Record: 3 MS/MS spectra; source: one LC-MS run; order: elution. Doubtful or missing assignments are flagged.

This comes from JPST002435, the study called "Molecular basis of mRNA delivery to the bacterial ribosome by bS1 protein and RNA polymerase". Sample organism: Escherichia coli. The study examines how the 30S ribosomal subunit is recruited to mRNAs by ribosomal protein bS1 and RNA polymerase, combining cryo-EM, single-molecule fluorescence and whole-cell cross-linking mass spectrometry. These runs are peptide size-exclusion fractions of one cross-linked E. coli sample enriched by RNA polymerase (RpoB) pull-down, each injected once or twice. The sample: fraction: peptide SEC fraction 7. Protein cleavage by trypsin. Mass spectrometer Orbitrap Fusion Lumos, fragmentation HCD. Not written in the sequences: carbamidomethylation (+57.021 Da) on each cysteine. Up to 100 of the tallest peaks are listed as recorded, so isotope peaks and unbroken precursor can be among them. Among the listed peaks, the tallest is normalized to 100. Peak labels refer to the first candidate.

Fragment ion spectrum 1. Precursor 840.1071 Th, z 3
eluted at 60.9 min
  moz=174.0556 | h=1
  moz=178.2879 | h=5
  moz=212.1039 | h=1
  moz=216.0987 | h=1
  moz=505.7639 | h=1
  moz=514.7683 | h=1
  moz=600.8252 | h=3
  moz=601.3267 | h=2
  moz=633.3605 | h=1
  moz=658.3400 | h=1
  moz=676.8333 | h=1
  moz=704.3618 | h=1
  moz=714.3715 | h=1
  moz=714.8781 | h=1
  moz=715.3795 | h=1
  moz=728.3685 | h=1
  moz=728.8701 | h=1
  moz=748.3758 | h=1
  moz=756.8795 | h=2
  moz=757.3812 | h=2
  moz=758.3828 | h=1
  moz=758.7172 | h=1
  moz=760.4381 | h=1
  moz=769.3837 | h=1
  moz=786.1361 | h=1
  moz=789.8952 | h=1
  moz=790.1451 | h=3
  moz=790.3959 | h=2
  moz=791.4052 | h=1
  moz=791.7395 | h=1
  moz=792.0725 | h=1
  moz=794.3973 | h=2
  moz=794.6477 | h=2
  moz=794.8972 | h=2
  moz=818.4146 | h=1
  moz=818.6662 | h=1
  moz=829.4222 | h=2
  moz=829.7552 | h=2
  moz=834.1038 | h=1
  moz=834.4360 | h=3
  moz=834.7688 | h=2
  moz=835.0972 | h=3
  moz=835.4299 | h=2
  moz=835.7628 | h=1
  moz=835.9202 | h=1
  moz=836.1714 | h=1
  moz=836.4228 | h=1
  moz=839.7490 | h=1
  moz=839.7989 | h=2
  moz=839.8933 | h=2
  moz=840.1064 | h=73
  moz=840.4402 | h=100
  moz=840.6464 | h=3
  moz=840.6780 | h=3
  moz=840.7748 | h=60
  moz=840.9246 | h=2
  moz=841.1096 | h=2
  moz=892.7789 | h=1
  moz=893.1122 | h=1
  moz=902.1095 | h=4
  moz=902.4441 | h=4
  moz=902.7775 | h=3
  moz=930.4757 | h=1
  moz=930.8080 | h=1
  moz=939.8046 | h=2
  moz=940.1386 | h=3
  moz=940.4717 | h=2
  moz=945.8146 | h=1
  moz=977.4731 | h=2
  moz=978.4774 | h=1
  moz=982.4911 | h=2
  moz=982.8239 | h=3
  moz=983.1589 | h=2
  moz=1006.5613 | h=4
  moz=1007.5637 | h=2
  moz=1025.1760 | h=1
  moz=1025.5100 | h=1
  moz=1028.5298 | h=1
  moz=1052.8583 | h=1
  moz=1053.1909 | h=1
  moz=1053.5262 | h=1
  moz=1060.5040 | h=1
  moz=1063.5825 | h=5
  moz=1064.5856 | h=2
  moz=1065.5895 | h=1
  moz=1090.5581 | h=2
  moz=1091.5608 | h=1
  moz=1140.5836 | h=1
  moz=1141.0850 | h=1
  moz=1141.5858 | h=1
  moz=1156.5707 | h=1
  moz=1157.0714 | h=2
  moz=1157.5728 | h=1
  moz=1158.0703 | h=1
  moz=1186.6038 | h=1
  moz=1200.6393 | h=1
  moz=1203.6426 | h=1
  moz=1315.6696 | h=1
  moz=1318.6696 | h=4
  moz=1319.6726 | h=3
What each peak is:
y_5: 633.3605
y_8 +PYI: 1006.5613
y_9 +G: 1063.5825
y_10 +H: 1200.6393
y_10++: 600.8252
y_11 +D: 1315.6696
y_11++: 658.3400
y_12++ +L: 714.8781
y_14++ +ND: 829.4222
b_6: 760.4381
b_9 +TND: 1090.5581
b_10 +L: 1203.6426
b_11 +D: 1318.6696
b_12++ +H: 728.3685
b_13++ +G: 756.8795
parent-H2O+++: 834.1038
parent-NH3+++: 834.4360
parent+++: 840.1064
y_10++ iso1: 601.3267
y_12++ iso1: 715.3795
b_12++ iso1: 728.8701
b_13++ iso1: 757.3812
parent-NH3+++ iso1: 834.7688
parent-NH3+++ iso2: 835.0972
parent-NH3+++ iso3: 835.4299
parent+++ iso1: 840.4402
parent+++ iso2: 840.7748
parent+++ iso3: 841.1096
y_8 iso1: 1007.5637
y_9 iso1: 1064.5856
y_9 iso2: 1065.5895
b_9 iso1: 1091.5608
b_11 iso1: 1319.6726
Putative IDs:
- RIETLFTNDLDHGPYISE[Methyl]TLR[Methyl], 35%
- something else, 65%

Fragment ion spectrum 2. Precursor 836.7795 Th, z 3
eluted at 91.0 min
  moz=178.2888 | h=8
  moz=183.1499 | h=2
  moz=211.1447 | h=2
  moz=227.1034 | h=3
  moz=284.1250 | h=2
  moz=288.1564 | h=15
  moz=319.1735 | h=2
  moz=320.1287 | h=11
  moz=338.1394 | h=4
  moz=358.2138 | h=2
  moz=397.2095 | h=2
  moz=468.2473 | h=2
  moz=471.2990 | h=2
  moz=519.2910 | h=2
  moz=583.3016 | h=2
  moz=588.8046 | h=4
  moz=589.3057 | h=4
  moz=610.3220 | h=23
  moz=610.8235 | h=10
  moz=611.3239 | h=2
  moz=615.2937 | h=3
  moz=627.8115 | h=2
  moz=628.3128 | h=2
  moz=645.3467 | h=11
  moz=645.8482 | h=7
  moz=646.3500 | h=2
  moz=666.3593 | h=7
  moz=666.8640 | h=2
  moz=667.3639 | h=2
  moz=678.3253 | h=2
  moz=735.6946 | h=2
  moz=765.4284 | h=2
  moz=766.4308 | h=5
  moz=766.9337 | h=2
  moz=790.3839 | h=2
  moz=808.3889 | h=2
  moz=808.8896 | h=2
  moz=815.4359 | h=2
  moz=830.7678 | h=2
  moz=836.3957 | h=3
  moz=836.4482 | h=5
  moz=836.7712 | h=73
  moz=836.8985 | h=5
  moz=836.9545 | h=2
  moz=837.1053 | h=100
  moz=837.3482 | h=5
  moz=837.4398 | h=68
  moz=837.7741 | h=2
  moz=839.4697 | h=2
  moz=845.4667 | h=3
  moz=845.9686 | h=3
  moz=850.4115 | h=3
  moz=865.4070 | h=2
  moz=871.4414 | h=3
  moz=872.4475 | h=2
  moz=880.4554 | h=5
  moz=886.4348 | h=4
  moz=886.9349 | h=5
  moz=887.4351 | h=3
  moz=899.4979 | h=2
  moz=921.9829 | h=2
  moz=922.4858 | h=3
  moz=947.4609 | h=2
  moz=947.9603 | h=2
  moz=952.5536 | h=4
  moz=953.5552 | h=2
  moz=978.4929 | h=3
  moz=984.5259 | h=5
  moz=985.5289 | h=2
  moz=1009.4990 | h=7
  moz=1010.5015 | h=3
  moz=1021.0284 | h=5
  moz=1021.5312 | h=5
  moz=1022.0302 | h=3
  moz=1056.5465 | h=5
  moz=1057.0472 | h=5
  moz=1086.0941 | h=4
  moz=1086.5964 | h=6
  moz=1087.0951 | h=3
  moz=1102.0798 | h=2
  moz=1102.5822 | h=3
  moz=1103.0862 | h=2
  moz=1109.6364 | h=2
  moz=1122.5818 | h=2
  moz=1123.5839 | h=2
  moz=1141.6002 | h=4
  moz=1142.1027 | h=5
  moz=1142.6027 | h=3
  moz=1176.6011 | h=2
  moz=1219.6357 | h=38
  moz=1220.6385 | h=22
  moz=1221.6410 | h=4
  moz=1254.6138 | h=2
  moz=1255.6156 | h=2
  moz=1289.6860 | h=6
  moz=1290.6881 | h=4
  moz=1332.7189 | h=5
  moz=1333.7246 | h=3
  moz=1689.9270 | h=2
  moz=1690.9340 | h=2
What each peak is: no ion series assigned
Putative IDs: no confident match

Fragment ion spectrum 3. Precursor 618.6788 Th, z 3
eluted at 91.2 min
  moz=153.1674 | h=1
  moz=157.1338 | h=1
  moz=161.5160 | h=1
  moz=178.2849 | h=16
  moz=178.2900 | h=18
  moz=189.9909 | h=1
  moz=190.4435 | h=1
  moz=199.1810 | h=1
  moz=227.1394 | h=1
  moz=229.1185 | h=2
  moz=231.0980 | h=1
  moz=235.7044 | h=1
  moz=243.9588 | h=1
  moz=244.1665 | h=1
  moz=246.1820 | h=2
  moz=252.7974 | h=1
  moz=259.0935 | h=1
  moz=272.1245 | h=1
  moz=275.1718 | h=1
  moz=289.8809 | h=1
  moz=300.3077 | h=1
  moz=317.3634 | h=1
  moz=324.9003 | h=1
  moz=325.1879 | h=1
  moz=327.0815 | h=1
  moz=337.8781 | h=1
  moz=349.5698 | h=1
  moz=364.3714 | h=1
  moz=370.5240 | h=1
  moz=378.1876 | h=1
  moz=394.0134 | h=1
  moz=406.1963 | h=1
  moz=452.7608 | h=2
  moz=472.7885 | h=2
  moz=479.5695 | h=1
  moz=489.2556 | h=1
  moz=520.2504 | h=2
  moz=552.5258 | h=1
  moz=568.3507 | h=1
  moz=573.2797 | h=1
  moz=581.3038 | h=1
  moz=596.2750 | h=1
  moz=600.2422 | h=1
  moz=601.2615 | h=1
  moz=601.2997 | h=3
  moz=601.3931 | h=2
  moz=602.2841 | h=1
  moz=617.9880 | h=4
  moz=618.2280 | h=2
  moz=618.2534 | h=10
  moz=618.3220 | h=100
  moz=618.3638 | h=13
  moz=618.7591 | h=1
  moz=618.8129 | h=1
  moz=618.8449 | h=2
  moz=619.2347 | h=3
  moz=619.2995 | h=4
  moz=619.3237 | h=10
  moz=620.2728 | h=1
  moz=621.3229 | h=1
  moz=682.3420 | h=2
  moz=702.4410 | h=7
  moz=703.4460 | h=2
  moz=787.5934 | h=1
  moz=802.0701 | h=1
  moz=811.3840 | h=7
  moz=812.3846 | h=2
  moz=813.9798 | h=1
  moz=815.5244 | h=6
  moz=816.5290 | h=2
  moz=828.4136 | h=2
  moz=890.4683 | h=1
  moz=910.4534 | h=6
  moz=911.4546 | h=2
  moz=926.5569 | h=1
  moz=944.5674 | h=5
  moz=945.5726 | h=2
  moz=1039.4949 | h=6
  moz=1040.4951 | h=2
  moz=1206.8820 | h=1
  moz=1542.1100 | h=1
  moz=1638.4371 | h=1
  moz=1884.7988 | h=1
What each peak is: no ion series assigned
Putative IDs: none found